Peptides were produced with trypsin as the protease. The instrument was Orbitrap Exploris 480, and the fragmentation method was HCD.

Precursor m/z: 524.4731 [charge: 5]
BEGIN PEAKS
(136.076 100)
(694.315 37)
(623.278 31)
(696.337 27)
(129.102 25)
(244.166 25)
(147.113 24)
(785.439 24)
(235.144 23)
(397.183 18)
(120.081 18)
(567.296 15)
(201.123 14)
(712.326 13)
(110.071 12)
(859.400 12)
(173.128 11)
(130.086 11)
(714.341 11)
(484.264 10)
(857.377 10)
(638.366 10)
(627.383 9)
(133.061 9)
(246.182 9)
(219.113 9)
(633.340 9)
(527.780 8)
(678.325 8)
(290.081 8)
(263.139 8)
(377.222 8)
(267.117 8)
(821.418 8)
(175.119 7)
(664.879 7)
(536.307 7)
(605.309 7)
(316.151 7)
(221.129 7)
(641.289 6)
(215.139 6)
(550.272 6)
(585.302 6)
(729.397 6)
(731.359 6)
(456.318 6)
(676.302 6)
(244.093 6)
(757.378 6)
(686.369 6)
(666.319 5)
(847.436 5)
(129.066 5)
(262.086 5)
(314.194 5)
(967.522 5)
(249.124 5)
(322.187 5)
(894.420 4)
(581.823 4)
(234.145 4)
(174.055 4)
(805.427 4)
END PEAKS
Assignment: IREEGEQATFETGVHGIHPELIR [about even] or IREEGEQATFETGVHGLHPEIIR [less likely]
Mass alone cannot separate the I and L versions.
Peak annotations for the first candidate:
BEGIN PEAKS
(136.076 100) "?"
(694.315 37) "?"
(623.278 31) "?"
(696.337 27) "?"
(129.102 25) "?"
(244.166 25) "?"
(147.113 24) "?"
(785.439 24) "?"
(235.144 23) "?"
(397.183 18) "?"
(120.081 18) "imm F"
(567.296 15) "?"
(201.123 14) "?"
(712.326 13) "?"
(110.071 12) "imm H"
(859.400 12) "?"
(173.128 11) "?"
(130.086 11) "?"
(714.341 11) "b6"
(484.264 10) "?"
(857.377 10) "?"
(638.366 10) "?"
(627.383 9) "y5"
(133.061 9) "?"
(246.182 9) "?"
(219.113 9) "?"
(633.340 9) "?"
(527.780 8) "?"
(678.325 8) "?"
(290.081 8) "?"
(263.139 8) "?"
(377.222 8) "?"
(267.117 8) "?"
(821.418 8) "?"
(175.119 7) "y1"
(664.879 7) "y12^2+"
(536.307 7) "y9^2+"
(605.309 7) "?"
(316.151 7) "?"
(221.129 7) "?"
(641.289 6) "?"
(215.139 6) "?"
(550.272 6) "?"
(585.302 6) "b5"
(729.397 6) "y13^2+"
(731.359 6) "?"
(456.318 6) "?"
(676.302 6) "?"
(244.093 6) "?"
(757.378 6) "?"
(686.369 6) "?"
(666.319 5) "?"
(847.436 5) "?"
(129.066 5) "?"
(262.086 5) "?"
(314.194 5) "y5^2+"
(967.522 5) "?"
(249.124 5) "?"
(322.187 5) "?"
(894.420 4) "?"
(581.823 4) "?"
(234.145 4) "?"
(174.055 4) "?"
(805.427 4) "?"
END PEAKS